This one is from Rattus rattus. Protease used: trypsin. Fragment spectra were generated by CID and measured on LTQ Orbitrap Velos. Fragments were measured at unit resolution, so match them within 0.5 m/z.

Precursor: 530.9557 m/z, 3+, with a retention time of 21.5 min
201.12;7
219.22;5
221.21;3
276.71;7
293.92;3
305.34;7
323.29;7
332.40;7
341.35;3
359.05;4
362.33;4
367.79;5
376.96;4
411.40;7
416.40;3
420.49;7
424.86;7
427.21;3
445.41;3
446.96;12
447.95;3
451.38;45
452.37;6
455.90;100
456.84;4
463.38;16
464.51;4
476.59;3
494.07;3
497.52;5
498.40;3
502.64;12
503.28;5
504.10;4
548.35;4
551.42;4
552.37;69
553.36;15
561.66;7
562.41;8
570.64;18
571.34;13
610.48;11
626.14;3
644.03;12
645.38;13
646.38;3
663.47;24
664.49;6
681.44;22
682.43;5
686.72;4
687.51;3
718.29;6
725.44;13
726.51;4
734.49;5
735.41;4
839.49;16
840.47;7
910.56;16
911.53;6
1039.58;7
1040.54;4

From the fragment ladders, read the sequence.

The uncharged mass of the precursor at m/z 530.9557 (3+) is 1589.845 Da.

y ladder, read from the C-terminal end, beginning with water plus a proton (19.018):
y1 451.38: +432.36 = K(+304.21)
y2 552.37: +100.99 = T
y3 681.44: +129.07 = E
From the final y ion to the full peptide (MH+): 909.41 = an unresolved gap

For the b series, read from the N-terminus and start from a proton (1.007):
b1 362.33: +361.32 = G with the terminal +304.21
b2 463.38: +101.05 = T
b3 610.48: +147.10 = F
b4 725.44: +114.96 = D
b5 839.49: +114.05 = N
b6 910.56: +71.07 = A
b7 1039.58: +129.02 = E
From the last b ion to the whole peptide (MH+, less water): 533.26 = a gap that could be K(+304.21) + T

The match is the peptide [iTRAQ8plex]-GTFDNAETK[iTRAQ8plex]. Its calculated mass is 1589.851 Da.

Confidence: 0.99
Labelled peaks:
- 362.33: b1
- 376.96: y4++
- 445.41: b2-H2O
- 446.96: b6-H2O++
- 451.38: y1
- 452.37: y1 iso1
- 455.90: b6++
- 463.38: b2
- 464.51: b2 iso1
- 552.37: y2
- 553.36: y2 iso1
- 570.64: b8++
- 610.48: b3
- 663.47: y3-H2O
- 681.44: y3
- 682.43: y3 iso1
- 725.44: b4
- 726.51: b4 iso1
- 734.49: y4-H2O
- 839.49: b5
- 840.47: b5 iso1
- 910.56: b6
- 911.53: b6 iso1
- 1039.58: b7
- 1040.54: b7 iso1